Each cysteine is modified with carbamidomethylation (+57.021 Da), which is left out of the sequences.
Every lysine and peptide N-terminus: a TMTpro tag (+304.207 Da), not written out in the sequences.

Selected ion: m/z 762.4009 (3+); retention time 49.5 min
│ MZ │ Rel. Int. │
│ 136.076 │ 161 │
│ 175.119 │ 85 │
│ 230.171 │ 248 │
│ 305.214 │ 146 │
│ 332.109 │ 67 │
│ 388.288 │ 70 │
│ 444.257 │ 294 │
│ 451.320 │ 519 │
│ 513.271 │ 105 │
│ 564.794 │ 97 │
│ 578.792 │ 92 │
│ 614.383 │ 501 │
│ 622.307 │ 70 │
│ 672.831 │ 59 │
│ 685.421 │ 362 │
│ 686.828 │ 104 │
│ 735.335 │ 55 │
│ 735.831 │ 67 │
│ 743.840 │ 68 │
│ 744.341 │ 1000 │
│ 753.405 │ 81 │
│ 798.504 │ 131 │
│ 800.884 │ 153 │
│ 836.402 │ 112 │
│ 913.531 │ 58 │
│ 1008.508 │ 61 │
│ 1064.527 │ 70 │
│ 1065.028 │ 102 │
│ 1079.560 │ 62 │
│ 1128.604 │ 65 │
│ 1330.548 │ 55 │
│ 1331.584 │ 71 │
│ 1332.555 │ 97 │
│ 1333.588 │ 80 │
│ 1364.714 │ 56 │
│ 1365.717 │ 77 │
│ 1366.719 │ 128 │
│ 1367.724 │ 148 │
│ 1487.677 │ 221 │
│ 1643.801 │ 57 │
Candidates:
  RYTENGMSEDLAYK | very likely, 90%
Molecular formula: C87[13C]14H159N21[15N]4O32S
Share of listed intensity explained: 67%
Bonds covered: 8 of 13
Organism: Arabidopsis thaliana
Fragment matches: 136.076 imm(Y); 305.214 tag ion; 332.109 SED internal; 451.320 y1; 513.271 b6^2+; 578.792 b7^2+; 614.383 y2; 622.307 b8^2+; 685.421 y3; 686.828 b9^2+; 735.335 b10-H2O^2+; 735.831 b10-NH3^2+; 744.341 b10^2+; 798.504 y4; 800.884 b11^2+; 836.402 b12^2+; 913.531 y5; 1008.508 b6-NH3; 1487.677 b10; 1643.801 y12-H2O

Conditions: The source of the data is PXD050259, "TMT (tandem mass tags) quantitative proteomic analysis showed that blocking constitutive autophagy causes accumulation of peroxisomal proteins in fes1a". Species: Arabidopsis thaliana. Digestion enzyme: trypsin. Instrument: Q Exactive HF, HCD.